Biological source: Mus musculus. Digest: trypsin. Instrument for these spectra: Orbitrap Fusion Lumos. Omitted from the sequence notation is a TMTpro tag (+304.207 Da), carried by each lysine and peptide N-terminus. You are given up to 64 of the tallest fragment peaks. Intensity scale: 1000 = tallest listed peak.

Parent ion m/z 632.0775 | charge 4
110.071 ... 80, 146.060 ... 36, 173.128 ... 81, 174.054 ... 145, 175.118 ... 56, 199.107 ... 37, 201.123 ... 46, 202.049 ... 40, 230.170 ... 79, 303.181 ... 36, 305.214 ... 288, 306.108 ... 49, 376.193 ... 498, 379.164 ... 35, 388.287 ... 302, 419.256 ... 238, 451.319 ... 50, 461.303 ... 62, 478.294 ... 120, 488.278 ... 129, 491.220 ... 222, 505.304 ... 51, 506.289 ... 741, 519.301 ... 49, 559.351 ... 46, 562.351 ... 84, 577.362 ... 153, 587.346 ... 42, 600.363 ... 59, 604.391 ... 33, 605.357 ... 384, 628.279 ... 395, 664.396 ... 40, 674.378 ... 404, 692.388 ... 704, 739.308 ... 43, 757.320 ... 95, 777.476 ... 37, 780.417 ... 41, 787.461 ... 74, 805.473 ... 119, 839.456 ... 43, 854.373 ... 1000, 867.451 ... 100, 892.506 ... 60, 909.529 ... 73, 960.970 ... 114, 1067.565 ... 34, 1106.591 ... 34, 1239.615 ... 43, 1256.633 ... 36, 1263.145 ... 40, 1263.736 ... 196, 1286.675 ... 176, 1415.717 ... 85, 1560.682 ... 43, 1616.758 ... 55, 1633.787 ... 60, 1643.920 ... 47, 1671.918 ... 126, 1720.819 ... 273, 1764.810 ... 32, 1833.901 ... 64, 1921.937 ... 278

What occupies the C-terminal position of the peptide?
The residue is arginine (R).

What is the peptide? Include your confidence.
NSVSLSW(+31.99)EKPEHDGGSR, 0.90

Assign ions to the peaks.
m/z 854.373: y8
m/z 506.289: b2
m/z 692.388: b4
m/z 376.193: y4
m/z 674.378: b4-H2O
m/z 628.279: y6
m/z 605.357: b3
m/z 305.214: whole tag
m/z 1720.819: y12
m/z 419.256: b1
m/z 491.220: y5
m/z 1286.675: y9
m/z 577.362: a3
m/z 488.278: b2-H2O
m/z 1671.918: b9
m/z 478.294: a2
m/z 805.473: b5
m/z 960.970: y14(2+)
m/z 867.451: SW(+31.99)EK internal
m/z 757.320: y7
m/z 1415.717: y10
m/z 562.351: EK internal
m/z 173.128: SL-CO internal
m/z 110.071: immonium H
m/z 787.461: b5-H2O
m/z 1833.901: y13
m/z 1633.787: y11
m/z 892.506: b6
m/z 175.118: y1
m/z 1616.758: y11-NH3
m/z 306.108: SW(+31.99) internal
m/z 1643.920: a9
m/z 201.123: SL internal
m/z 739.308: y7-H2O
m/z 1239.615: b8
m/z 587.346: b3-H2O
m/z 780.417: W(+31.99)EK internal
m/z 1263.145: precursor(2+)
m/z 664.396: a4
m/z 777.476: a5
m/z 379.164: y7(2+)

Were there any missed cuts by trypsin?
None.

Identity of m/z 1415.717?
What appears at m/z 1415.717 is y10, namely the last 10 residues (EKPEHDGGSR), charge 1+.

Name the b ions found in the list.
b1, b2, b3, b4, b5, b6, b8 and b9.